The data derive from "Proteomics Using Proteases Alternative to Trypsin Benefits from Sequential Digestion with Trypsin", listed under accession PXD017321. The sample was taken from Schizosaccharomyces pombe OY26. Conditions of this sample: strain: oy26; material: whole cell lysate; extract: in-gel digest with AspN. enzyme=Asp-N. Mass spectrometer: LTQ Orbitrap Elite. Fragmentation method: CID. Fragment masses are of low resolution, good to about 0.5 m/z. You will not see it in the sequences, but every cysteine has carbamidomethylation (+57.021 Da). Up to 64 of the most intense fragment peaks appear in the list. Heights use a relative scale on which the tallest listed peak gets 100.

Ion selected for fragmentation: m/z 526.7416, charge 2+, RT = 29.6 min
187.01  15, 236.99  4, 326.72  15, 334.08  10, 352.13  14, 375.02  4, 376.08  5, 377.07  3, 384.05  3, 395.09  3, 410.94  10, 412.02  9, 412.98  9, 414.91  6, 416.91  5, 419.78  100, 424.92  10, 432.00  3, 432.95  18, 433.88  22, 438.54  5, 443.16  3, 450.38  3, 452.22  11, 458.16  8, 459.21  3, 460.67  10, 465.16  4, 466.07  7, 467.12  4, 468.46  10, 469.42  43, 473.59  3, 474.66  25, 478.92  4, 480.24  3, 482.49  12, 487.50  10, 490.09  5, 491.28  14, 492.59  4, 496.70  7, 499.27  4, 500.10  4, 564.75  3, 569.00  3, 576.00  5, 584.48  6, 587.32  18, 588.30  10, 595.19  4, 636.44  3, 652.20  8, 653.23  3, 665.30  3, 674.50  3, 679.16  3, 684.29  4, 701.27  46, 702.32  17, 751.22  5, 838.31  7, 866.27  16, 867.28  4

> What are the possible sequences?
DVHNERDPA
Confidence: very strong, 99%

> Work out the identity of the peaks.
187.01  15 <y_2+ or a_2+>, 236.99  4 <?>, 326.72  15 <?>, 334.08  10 <b_3-H2O+>, 352.13  14 <b_3+>, 375.02  4 <?>, 376.08  5 <?>, 377.07  3 <?>, 384.05  3 <?>, 395.09  3 <?>, 410.94  10 <?>, 412.02  9 <?>, 412.98  9 <?>, 414.91  6 <?>, 416.91  5 <?>, 419.78  100 <y_7++>, 424.92  10 <?>, 432.00  3 <?>, 432.95  18 <?>, 433.88  22 <b_7++>, 438.54  5 <?>, 443.16  3 <?>, 450.38  3 <?>, 452.22  11 <?>, 458.16  8 <y_4+>, 459.21  3 <y_4+ isotope>, 460.67  10 <?>, 465.16  4 <?>, 466.07  7 <b_4+>, 467.12  4 <?>, 468.46  10 <?>, 469.42  43 <y_8++>, 473.59  3 <?>, 474.66  25 <?>, 478.92  4 <?>, 480.24  3 <?>, 482.49  12 <?>, 487.50  10 <?>, 490.09  5 <?>, 491.28  14 <?>, 492.59  4 <?>, 496.70  7 <?>, 499.27  4 <?>, 500.10  4 <?>, 564.75  3 <?>, 569.00  3 <?>, 576.00  5 <?>, 584.48  6 <?>, 587.32  18 <y_5+>, 588.30  10 <?>, 595.19  4 <b_5+>, 636.44  3 <?>, 652.20  8 <?>, 653.23  3 <?>, 665.30  3 <?>, 674.50  3 <?>, 679.16  3 <?>, 684.29  4 <y_6-NH3+>, 701.27  46 <y_6+>, 702.32  17 <y_6+ isotope>, 751.22  5 <b_6+>, 838.31  7 <?>, 866.27  16 <b_7+>, 867.28  4 <b_7+ isotope>